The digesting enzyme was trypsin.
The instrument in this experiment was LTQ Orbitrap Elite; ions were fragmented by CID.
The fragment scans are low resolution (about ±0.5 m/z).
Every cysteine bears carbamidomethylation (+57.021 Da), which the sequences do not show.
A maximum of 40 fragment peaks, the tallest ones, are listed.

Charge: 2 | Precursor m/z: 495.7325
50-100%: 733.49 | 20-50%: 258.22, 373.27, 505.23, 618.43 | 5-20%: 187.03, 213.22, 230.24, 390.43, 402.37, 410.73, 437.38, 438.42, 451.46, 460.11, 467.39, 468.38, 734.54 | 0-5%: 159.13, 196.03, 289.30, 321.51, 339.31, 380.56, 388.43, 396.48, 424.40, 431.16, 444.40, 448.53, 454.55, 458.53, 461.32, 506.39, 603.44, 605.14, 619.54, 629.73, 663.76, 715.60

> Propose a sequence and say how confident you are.
AWDIDTNR, 99%

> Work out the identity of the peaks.
Imm-W 159.13
a2 230.24
b2 258.22
y2 289.30
b3 373.27
y3 390.43
y4 505.23
y4 M+1 506.39
y5 618.43
y5 M+1 619.54
y6 733.49
y6 M+1 734.54

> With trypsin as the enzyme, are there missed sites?
None.

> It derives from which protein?
Trithorax group protein osa (osa, Q8IN94), residues 1990 to 1997; number of other genes with the same peptide: 1.

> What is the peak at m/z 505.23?
The peak at m/z 505.23 is y4: the last 4 residues (DTNR), charge 1+.

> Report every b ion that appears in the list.
b2 and b3.